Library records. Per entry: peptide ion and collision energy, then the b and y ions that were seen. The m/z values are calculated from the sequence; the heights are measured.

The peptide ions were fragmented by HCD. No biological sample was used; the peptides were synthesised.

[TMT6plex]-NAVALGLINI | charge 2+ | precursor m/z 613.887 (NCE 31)
132.10	6	y1
246.14	42	y2
344.21	2	b1
359.23	5	y3
415.25	5	b2
514.32	19	b3
529.33	3	y5
585.36	33	b4
698.44	22	b5
755.46	100	b6
868.55	94	b7
981.63	23	b8
1095.67	4	b9

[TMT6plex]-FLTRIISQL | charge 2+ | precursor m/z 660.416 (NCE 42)
132.10	14	y1
260.16	11	y2
347.19	11	y3
365.23	2	y6++
374.24	100	b4++
377.24	73	b1
430.78	17	b5++
460.28	2	y4
487.32	13	b6++
490.32	79	b2
530.84	21	b7++
591.37	36	b3
594.87	27	b8++
729.46	13	y6
747.47	6	b4
830.51	22	y7
860.56	5	b5
943.59	24	y8
973.64	3	b6
1060.67	5	b7

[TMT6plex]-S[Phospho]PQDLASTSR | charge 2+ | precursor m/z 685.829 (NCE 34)
175.12	43	y1
262.15	7	y2
363.20	4	y3
397.17	80	b1
450.23	9	y4
487.75	4	y9++
521.27	12	y5
634.35	74	y6
737.31	25	b4
749.38	12	y7
850.39	6	b5
877.44	7	y8
921.43	6	b6
974.49	100	y9

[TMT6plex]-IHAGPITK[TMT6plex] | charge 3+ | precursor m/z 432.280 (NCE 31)
240.66	29	b2++
276.18	13	b3++
304.69	42	b4++
343.25	19	b1
344.23	14	y4++
353.22	10	b5++
376.28	23	y1
409.76	3	b6++
477.32	100	y2
480.31	37	b2
551.35	17	b3
590.41	26	y3
608.37	50	b4
687.46	15	y4
744.48	6	y5
815.52	1	y6

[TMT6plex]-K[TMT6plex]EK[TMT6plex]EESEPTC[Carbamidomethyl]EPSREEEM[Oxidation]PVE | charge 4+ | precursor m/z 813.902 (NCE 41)
148.06	16	y1
247.13	15	y2
344.18	32	y3
358.74	3	b2++
444.61	10	b5+++
473.62	12	b6+++
516.63	36	b7+++
537.37	5	b3++
548.99	34	b8+++
582.67	17	b9+++
587.43	6	b1
601.89	15	b4++
636.01	8	b10+++
666.41	27	b5++
679.03	12	b11+++
709.93	14	b6++
716.47	9	b2
774.45	89	b7++
792.42	7	b14+++
822.97	7	b8++
835.44	7	b15+++
873.50	13	b9++
878.45	43	b16+++
921.46	100	b17+++
953.51	6	b10++
970.48	8	b18+++
1018.03	22	b11++

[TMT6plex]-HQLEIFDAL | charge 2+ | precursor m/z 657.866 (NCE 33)
132.10	7	y1
203.14	13	y2
318.17	2	y3
367.23	9	b1
369.21	100	b4++
425.75	37	b5++
465.23	1	y4
495.29	15	b2
499.29	4	b6++
556.80	46	b7++
592.32	2	b8++
608.37	14	b3
737.41	58	b4
850.50	26	b5
997.57	5	b6
1112.59	9	b7
1183.63	2	b8

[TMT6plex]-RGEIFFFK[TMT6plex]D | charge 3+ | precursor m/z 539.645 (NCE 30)
134.04	3	y1
193.64	5	b1++
222.15	4	b2++
286.67	60	b3++
319.69	5	y3++
343.21	26	b4++
393.22	8	y4++
416.75	82	b5++
490.28	82	b6++
491.30	89	y2
563.82	40	b7++
572.34	10	b3
638.37	100	y3
685.42	12	b4
785.44	52	y4
832.49	22	b5
932.51	14	y5
979.56	12	b6
1045.59	8	y6

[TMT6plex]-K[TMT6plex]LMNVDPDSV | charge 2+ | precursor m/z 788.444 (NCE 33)
205.12	2	y2
417.20	10	y4
522.84	8	b5++
532.22	2	y5
580.35	100	b6++
587.43	3	b1
628.88	3	b7++
686.39	25	b8++
700.51	1	b2
729.90	8	b9++
831.55	2	b3
945.60	4	b4
1044.66	3	b5
1159.69	15	b6

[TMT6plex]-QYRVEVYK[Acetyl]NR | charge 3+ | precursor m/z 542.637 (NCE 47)
175.12	90	y1
289.16	18	y2
339.20	31	b3++
358.23	100	b1
388.73	4	b4++
453.26	53	b5++
459.27	21	y3
502.79	11	b6++
521.29	33	b2
584.32	7	b7++
622.33	37	y4
721.40	26	y5
850.44	18	y6
905.50	6	b5
949.51	10	y7

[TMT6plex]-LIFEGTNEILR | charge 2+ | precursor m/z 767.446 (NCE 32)
175.12	43	y1
288.20	6	y2
343.25	71	b1
401.29	18	y3
456.34	54	b2
530.33	4	y4
603.41	24	b3
644.37	5	y5
732.45	44	b4
789.47	12	b5
802.44	55	y7
890.52	15	b6
931.48	29	y8
1004.56	13	b7
1078.55	91	y9
1133.60	65	b8
1191.64	100	y10
1246.69	33	b9
1359.77	34	b10

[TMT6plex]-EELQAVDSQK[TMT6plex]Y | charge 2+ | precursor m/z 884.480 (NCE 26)
359.21	20	b1
488.26	38	b2
539.34	16	y2
601.34	30	b3
667.40	6	y3
729.40	45	b4
754.43	100	y4
793.94	64	b10++
800.44	35	b5
869.46	45	y5
899.50	38	b6
968.53	32	y6
1014.53	91	b7
1039.56	34	y7
1101.56	7	b8
1167.62	24	y8
1229.62	9	b9
1280.70	22	y9
1409.75	13	y10

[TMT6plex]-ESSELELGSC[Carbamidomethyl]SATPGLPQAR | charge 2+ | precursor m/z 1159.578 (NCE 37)
175.12	30	y1
246.16	8	y2
359.21	54	b1
374.21	5	y3
446.24	26	b2
471.27	75	y4
533.28	24	b3
584.35	6	y5
641.37	6	y6
662.32	93	b4
738.43	86	y7
775.40	57	b5
839.47	18	y8
904.45	100	b6
910.51	14	y9
997.54	15	y10
1017.53	37	b7
1074.55	17	b8
1157.57	11	y11
1161.58	13	b9
1244.61	10	y12
1301.63	37	y13
1414.71	21	y14
1479.68	5	b12
1543.75	8	y15
1580.73	9	b13
1656.84	7	y16